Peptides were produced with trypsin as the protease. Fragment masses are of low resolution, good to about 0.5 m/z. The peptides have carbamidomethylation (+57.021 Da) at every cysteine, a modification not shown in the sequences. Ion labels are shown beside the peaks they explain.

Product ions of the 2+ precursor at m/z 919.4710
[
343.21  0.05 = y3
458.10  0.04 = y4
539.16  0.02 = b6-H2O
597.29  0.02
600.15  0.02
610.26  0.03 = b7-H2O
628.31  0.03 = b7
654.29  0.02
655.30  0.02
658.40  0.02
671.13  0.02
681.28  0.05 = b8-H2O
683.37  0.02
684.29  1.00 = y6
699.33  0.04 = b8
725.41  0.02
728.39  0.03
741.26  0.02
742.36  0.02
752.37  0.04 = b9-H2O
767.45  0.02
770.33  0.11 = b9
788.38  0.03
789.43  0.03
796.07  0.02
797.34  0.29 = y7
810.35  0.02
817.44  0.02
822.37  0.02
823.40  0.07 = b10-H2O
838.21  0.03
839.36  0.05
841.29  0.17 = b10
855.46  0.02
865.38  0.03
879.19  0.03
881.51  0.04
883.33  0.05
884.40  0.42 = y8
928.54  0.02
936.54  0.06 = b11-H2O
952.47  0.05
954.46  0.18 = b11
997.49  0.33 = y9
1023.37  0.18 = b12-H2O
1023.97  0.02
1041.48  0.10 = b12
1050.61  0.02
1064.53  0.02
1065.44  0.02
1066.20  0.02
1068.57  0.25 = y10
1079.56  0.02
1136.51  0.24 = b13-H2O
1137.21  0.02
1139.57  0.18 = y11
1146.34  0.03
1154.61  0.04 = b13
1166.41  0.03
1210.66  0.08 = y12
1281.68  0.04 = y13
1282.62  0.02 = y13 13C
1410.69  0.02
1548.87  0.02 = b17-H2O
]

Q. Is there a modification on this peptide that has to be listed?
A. Modifications to report: none.

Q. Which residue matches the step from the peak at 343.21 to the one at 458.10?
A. That is a gap of 114.89, so it matches aspartate (D) (residue mass 115.03).

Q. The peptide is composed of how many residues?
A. Its length is 19 residues.

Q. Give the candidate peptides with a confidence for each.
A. AGLGEEAAAALSIPEDAPR, almost certain